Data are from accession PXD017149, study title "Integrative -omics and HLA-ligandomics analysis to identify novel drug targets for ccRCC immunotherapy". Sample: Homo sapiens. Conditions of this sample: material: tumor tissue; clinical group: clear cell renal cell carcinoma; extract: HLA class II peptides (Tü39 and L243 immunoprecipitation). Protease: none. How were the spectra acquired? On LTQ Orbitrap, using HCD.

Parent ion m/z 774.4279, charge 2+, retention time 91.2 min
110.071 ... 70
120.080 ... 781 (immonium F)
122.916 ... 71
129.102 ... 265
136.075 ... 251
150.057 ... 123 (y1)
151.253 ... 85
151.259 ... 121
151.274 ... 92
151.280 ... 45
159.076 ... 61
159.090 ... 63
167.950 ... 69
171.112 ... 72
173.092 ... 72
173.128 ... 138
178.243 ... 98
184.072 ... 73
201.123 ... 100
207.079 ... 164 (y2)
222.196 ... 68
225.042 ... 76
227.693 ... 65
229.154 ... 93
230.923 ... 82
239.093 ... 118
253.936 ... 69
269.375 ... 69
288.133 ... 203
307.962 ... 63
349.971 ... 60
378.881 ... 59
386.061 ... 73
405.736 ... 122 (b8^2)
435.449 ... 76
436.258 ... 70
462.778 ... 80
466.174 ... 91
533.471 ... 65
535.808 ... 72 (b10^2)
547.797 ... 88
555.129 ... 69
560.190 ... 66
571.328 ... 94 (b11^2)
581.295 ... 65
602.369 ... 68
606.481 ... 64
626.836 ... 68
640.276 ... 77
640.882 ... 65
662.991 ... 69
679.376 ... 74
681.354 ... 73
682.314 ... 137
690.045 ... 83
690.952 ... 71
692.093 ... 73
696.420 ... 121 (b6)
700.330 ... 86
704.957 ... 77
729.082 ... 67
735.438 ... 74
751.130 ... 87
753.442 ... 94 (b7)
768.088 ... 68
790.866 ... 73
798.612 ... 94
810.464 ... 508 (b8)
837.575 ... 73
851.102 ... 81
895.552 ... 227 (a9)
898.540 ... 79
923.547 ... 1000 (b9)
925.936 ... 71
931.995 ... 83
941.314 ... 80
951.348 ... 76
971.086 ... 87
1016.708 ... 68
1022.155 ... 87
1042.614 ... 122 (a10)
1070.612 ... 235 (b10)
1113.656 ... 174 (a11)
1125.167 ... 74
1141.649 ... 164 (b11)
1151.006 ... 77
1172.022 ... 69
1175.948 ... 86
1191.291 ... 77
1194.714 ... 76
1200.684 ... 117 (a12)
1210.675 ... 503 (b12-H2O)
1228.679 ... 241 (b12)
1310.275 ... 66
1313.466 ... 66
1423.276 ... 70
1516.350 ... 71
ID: RPVMLVGGLFASLGM (confidence 99%)
PTMs: none
Bonds covered: 9 of 14
Taxon: Homo sapiens
Measured neutral mass: 1546.841 Da
Residues whose order the peaks leave open: R1-V6